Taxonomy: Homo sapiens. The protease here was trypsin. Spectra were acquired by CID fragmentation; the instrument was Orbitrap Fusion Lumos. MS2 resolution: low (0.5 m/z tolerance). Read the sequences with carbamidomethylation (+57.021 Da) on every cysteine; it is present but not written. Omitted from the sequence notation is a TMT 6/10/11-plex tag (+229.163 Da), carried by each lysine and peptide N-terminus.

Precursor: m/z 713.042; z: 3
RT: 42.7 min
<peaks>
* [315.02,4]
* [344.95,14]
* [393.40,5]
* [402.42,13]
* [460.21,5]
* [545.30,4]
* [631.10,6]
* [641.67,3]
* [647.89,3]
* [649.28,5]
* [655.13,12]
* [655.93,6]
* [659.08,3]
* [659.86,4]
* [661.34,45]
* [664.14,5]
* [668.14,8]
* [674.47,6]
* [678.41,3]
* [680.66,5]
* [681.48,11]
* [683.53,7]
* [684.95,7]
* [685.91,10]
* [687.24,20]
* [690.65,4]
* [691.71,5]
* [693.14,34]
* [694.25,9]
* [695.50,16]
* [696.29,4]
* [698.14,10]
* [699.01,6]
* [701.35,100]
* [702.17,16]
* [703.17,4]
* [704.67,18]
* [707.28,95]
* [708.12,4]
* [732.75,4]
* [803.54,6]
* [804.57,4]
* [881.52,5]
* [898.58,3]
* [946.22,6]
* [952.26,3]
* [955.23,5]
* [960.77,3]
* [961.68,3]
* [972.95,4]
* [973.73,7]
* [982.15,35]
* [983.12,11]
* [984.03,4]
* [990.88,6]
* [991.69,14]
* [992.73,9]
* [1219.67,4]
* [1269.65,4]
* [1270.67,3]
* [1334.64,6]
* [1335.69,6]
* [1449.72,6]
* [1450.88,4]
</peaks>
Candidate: DVTEESVTEDDKRR
Match confidence: 0.98
Chemical formula: C82[13C]8H151N23[15N]2O34
Theoretical neutral mass: 2136.1064 Da
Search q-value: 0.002
Protein match: Overexpressed in colon carcinoma 1 protein (OCC1, Q8TAD7)
Neutral mass: 2136.104 Da
Order taken from the database: D1-T3, E5-E9, K12-R13
Peak annotations:
<peaks>
* [315.02,4] (unassigned)
* [344.95,14] (b(1) or y(3)²⁺)
* [393.40,5] (unassigned)
* [402.42,13] (y(4)²⁺ or b(5)²⁺)
* [460.21,5] (unassigned)
* [545.30,4] (b(3))
* [631.10,6] (unassigned)
* [641.67,3] (unassigned)
* [647.89,3] (unassigned)
* [649.28,5] (unassigned)
* [655.13,12] (b(13)³⁺)
* [655.93,6] (unassigned)
* [659.08,3] (unassigned)
* [659.86,4] (unassigned)
* [661.34,45] (unassigned)
* [664.14,5] (unassigned)
* [668.14,8] (unassigned)
* [674.47,6] (b(4))
* [678.41,3] (unassigned)
* [680.66,5] (unassigned)
* [681.48,11] (unassigned)
* [683.53,7] (unassigned)
* [684.95,7] (unassigned)
* [685.91,10] (unassigned)
* [687.24,20] (unassigned)
* [690.65,4] (unassigned)
* [691.71,5] (unassigned)
* [693.14,34] (unassigned)
* [694.25,9] (unassigned)
* [695.50,16] (unassigned)
* [696.29,4] (unassigned)
* [698.14,10] (unassigned)
* [699.01,6] (unassigned)
* [701.35,100] (unassigned)
* [702.17,16] (unassigned)
* [703.17,4] (unassigned)
* [704.67,18] (unassigned)
* [707.28,95] (parent-H2O³⁺)
* [708.12,4] (unassigned)
* [732.75,4] (unassigned)
* [803.54,6] (unassigned)
* [804.57,4] (unassigned)
* [881.52,5] (unassigned)
* [898.58,3] (unassigned)
* [946.22,6] (unassigned)
* [952.26,3] (unassigned)
* [955.23,5] (unassigned)
* [960.77,3] (unassigned)
* [961.68,3] (unassigned)
* [972.95,4] (unassigned)
* [973.73,7] (unassigned)
* [982.15,35] (b(13)²⁺)
* [983.12,11] (unassigned)
* [984.03,4] (unassigned)
* [990.88,6] (unassigned)
* [991.69,14] (unassigned)
* [992.73,9] (unassigned)
* [1219.67,4] (b(9))
* [1269.65,4] (unassigned)
* [1270.67,3] (unassigned)
* [1334.64,6] (unassigned)
* [1335.69,6] (unassigned)
* [1449.72,6] (b(11))
* [1450.88,4] (b(11) isotope)
</peaks>